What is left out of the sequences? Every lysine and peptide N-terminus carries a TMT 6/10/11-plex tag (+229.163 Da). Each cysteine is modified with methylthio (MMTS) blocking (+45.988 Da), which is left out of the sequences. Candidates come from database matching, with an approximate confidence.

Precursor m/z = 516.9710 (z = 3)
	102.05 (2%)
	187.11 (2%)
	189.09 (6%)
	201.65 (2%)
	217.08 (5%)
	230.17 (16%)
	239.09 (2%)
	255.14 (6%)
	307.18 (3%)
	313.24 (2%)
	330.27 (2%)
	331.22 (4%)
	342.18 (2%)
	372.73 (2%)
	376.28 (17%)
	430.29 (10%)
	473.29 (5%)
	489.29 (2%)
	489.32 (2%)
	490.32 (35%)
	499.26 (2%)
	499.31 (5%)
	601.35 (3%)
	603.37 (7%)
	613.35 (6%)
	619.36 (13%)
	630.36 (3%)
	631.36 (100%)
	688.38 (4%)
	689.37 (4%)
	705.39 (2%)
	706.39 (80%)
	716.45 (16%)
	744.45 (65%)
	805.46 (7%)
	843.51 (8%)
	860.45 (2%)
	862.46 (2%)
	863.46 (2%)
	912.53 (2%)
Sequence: TVSNLVSENK [0.99]
PTMs: only the fixed ones; Error: -0.8 ppm; Bonds covered: 8 of 9; Protein: Nebulin (Neb, A0A571BF58); Protein's organism: Mus musculus; Neutral mass: 1547.891 Da; Residues whose order the peaks leave open: S3-N4
Identified fragments:
	102.05 (2%) imm. E
	187.11 (2%) internal VS
	189.09 (6%) internal SE-28
	201.65 (2%) ?
	217.08 (5%) internal SE
	230.17 (16%) tag ion
	239.09 (2%) ?
	255.14 (6%) ?
	307.18 (3%) ?
	313.24 (2%) ?
	330.27 (2%) ?
	331.22 (4%) b1
	342.18 (2%) ?
	372.73 (2%) ?
	376.28 (17%) y1
	430.29 (10%) b2
	473.29 (5%) y2-17
	489.29 (2%) ?
	489.32 (2%) a3
	490.32 (35%) y2
	499.26 (2%) ?
	499.31 (5%) b3-18
	601.35 (3%) y3-18
	603.37 (7%) a4
	613.35 (6%) b4-18
	619.36 (13%) y3
	630.36 (3%) ?
	631.36 (100%) b4
	688.38 (4%) y4-18
	689.37 (4%) y4-17
	705.39 (2%) ?
	706.39 (80%) y4
	716.45 (16%) a5
	744.45 (65%) b5
	805.46 (7%) y5
	843.51 (8%) b6
	860.45 (2%) ?
	862.46 (2%) ?
	863.46 (2%) ?
	912.53 (2%) b7-18

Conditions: Derived from Mus musculus. Tissue proteins extracted, trypsin digested, TMT 10-plex labeled and pooled; acetyl-lysine immunoaffinity enrichment, then TiO2 phosphopeptide enrichment of flow-through; 2D nanoLC-MS/MS on Dionex UltiMate 3000 with Orbitrap Fusion Lumos, MS2 quantification. Experimental condition: strain: C57BL/6J; material: quadriceps muscle; extract: TiO2 phosphopeptide enrichment (acetyl-lysine flow-through); sex: female; mixed groups: young, aged, aged + Corylin, pooled reference. The proteins had been digested by trypsin. Mass spectrometer used: Orbitrap Fusion Lumos.